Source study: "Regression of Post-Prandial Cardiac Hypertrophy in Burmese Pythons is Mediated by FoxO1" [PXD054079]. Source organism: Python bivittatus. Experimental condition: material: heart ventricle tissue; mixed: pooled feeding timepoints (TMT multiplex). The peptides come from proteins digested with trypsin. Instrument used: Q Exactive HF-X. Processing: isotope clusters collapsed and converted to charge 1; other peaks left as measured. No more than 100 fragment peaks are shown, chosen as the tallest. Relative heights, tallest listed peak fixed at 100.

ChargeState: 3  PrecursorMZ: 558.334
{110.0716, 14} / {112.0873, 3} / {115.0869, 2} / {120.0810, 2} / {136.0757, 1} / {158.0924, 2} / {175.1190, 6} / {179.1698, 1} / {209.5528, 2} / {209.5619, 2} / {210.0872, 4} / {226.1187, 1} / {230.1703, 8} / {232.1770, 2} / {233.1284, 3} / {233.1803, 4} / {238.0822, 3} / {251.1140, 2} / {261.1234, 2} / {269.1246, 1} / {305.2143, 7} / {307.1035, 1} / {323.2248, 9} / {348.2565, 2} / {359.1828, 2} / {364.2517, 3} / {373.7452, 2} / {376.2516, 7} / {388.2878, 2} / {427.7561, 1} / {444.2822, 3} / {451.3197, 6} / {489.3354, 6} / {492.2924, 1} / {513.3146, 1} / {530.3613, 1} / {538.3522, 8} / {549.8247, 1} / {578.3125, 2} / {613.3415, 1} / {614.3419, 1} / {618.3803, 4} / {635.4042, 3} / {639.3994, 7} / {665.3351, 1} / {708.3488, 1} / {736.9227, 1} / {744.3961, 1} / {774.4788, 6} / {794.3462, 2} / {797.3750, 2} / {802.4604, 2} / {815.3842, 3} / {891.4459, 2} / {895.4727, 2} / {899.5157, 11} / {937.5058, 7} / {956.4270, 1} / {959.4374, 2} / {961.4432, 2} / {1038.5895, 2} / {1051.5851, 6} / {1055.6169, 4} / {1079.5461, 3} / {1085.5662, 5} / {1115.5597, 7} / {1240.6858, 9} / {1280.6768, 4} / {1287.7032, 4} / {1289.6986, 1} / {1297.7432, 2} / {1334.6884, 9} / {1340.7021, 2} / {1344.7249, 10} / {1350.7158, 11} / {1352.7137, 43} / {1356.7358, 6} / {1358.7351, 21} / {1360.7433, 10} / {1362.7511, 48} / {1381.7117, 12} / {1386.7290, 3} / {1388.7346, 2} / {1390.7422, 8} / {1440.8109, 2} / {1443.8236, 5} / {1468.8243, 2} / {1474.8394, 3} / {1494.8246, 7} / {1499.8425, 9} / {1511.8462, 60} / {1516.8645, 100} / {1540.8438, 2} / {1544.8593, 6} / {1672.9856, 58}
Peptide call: (tmtpro)-ALERPYTSK(tmtpro) [90%]
Mods: a TMTpro tag on the N-terminus and a TMTpro tag on K9 | Matched intensity: 20% | Bond coverage: 8 of 8 | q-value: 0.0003 | Protein's organism: Python bivittatus | Observed mass: 1671.980 Da | Stretches of unproven order: none
Marked peaks: 112.0873 -> imm. R-NH3, 136.0757 -> imm. Y, 305.2143 -> intact tag, 348.2565 -> a1, 376.2516 -> b1, 427.7561 -> b5-NH3++, 451.3197 -> y1, 489.3354 -> b2, 538.3522 -> y2, 618.3803 -> b3, 639.3994 -> y3, 774.4788 -> b4, 802.4604 -> y4, 899.5157 -> y5, 1038.5895 -> y6-NH3, 1055.6169 -> y6, 1297.7432 -> y8, 1672.9856 -> precursor